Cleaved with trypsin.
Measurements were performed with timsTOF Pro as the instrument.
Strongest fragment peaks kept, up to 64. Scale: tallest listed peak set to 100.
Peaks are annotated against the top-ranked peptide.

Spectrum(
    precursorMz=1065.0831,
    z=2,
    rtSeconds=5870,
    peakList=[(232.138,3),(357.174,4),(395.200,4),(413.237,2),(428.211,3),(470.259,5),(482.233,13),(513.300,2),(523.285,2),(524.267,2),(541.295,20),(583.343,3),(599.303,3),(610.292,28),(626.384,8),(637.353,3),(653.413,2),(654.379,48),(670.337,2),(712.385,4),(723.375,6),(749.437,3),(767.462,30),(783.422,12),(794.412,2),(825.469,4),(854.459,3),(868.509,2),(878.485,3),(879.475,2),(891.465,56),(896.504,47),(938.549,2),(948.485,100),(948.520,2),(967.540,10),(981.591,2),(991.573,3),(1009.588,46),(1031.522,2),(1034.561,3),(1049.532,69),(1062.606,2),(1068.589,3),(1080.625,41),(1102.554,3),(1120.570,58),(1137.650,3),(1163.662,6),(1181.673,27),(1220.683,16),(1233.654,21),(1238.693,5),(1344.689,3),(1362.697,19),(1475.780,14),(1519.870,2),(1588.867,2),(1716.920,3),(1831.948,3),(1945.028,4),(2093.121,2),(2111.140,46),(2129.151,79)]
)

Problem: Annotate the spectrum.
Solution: 232.138 is y2 +GR, 395.200 is y3 +Y, 482.233 is y4 +S, 610.292 is y5 +Q, 723.375 is y6 +I, 794.412 is y7 +A, 891.465 is y8 +P, 948.485 is y9 +G, 1049.532 is y10 +T, 1120.570 is y11 +A, 1233.654 is y12 +L, 1362.697 is y13 +E, 1475.780 is y14 +I, 1588.867 is y15 +I, 1716.920 is y16 +Q, 1831.948 is y17 +D, 1945.028 is y18 +I, 413.237 is b4, 541.295 is b5 +Q, 654.379 is b6 +I, 767.462 is b7 +I, 896.504 is b8 +E, 1009.588 is b9 +L, 1080.625 is b10 +A, 1181.673 is b11 +T, 1238.693 is b12 +G, 1519.870 is b15 +PAI, 1031.522 is y10-H2O, 1102.554 is y11-H2O, 1344.689 is y13-H2O, 523.285 is b5-H2O, 524.267 is b5-NH3, 637.353 is b6-NH3, 879.475 is b8-NH3, 991.573 is b9-H2O, 1062.606 is b10-H2O, 1163.662 is b11-H2O, 1220.683 is b12-H2O, 513.300 is a5, 626.384 is a6, 868.509 is a8, 981.591 is a9, 2129.151 is parent, 357.174 is internal-IDQ, 470.259 is internal-IIDQ

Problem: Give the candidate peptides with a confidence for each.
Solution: AIIDQIIELATGPAIQSYGR, 0.99

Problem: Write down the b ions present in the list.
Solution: b4, b5, b6, b7, b8, b9, b10, b11, b12 and b15.

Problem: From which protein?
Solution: Vitellogenin-2-like (LOC116055329, A0A8D0ADA5, Sander lucioperca), residues 741 to 760; the same sequence is also encoded elsewhere (other genes: 6).